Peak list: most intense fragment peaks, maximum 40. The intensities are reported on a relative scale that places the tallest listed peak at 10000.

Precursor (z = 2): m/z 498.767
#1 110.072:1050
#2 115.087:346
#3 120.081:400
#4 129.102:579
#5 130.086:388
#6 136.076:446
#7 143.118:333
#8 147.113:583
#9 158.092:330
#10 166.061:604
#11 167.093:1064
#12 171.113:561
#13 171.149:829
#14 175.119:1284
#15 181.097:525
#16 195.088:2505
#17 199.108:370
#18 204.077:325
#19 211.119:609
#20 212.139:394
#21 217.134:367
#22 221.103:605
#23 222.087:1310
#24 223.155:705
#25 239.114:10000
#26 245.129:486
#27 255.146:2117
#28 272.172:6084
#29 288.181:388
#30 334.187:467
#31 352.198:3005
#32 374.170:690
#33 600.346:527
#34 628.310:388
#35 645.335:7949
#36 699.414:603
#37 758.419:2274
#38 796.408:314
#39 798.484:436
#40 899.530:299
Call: THIPFEPR
Assignment confidence: 98%
Other contenders: -
Mods: none | Elemental formula: C46H69N13O12 | Theoretical neutral mass: 995.5189 Da | Bond coverage: 4 of 7 | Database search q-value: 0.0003 | Observed mass: 995.519 Da
Ion assignments: 110.07 imm H, 120.08 imm F, 158.09 y1-NH3, 175.12 y1, 211.12 a2, 217.13 PF-CO internal, 221.10 b2-H2O, 239.11 b2, 245.13 PF internal, 255.15 y2-NH3, 272.17 y2, 334.19 b3-H2O, 352.20 b3, 374.17 PFE internal, 628.31 y5-NH3, 645.34 y5, 758.42 y6

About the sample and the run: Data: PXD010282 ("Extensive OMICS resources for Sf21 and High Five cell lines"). The study covers Spodoptera frugiperda and Trichoplusia ni. Sample details: strain: Sf21; material: cells; extract: tryptic peptides, high pH reversed-phase prefractionated; method: MaxQuant Andromeda peak list, HCD FTMS. Enzyme used for proteolysis: trypsin. These are deconvoluted peaks, so an ion of higher charge, the precursor included, can appear at its 1+ m/z.